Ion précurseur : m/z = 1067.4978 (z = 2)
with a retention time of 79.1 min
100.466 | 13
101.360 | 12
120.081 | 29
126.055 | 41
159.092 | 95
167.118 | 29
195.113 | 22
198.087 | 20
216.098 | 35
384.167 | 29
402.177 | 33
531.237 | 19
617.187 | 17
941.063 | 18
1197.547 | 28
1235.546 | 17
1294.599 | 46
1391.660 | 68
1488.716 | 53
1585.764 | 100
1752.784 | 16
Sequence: QSWFPPPPPGYNASSSTGTR
Estimated probability: 0.90
Mods: none
Theoretical neutral mass: 2132.9916 Da
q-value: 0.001
Protein match: Sciellin (SCEL, O95171)
Organism: Homo sapiens
Neutral mass: 2132.981 Da
Fragment ions: immonium F 120.081, immonium W 159.092, int PP-28 167.118, int PP 195.113, b2-18 198.087, b2 216.098, b3-18 384.167, b3 402.177, b4-18 531.237, y12 1197.547, y13 1294.599, y14 1391.660, y15 1488.716, y16 1585.764

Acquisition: Source organism: Homo sapiens. Sample conditions: strain: Ishikawa; material: cells; treatment: anti-HA immunoprecipitation. The proteins underwent trypsin digestion. Instrument: LTQ Orbitrap Elite; fragmentation: HCD.